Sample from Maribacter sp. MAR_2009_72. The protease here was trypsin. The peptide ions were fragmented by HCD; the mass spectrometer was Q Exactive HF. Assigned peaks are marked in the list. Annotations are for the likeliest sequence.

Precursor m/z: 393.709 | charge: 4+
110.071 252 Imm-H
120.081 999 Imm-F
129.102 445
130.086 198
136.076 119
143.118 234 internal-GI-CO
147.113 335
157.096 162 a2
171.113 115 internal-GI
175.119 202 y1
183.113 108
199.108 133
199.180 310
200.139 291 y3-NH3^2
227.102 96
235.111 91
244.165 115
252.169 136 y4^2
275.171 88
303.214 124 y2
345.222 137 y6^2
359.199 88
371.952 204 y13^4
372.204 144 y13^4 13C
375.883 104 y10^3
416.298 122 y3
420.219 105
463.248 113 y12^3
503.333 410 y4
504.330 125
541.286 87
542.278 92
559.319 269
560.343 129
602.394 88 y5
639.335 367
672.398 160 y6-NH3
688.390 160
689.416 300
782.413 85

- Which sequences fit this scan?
  SPFDHEGISVSIKR, very strong, 99%